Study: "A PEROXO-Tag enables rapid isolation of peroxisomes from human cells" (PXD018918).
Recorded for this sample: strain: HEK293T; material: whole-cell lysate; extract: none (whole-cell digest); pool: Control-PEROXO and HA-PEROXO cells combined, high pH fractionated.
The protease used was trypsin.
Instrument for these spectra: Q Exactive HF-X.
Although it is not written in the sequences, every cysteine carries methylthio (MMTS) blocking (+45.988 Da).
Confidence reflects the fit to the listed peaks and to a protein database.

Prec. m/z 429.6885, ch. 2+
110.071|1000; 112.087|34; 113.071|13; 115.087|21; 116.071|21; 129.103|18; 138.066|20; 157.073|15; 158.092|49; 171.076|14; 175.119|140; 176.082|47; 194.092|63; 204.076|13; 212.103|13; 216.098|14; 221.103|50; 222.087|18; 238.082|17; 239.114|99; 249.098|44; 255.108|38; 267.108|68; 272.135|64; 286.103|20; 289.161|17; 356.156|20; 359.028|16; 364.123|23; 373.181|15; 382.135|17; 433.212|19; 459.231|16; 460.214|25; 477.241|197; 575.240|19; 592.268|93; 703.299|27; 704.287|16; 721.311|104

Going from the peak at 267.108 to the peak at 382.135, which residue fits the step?
The gap equals 115.027 and corresponds to aspartate (D), which has a residue mass of 115.027.

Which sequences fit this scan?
{"HEDSTNR": "99%"}

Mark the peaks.
  110.071 Imm-H
  477.241 y4
  175.119 y1
  721.311 y6
  239.114 a2
  592.268 y5
  267.108 b2
  272.135 y2-NH3
  158.092 y1-NH3
  249.098 b2-H2O
  112.087 Imm-R-NH3
  703.299 y6-H2O
  460.214 y4-NH3
  364.123 b3-H2O
  575.240 y5-NH3
  289.161 y2
  382.135 b3
  704.287 y6-NH3
  459.231 y4-H2O
  373.181 y3-NH3
  216.098 internal TN

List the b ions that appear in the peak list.
b2 and b3.

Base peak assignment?
m/z 110.071, ion Imm-H, the immonium ion of histidine.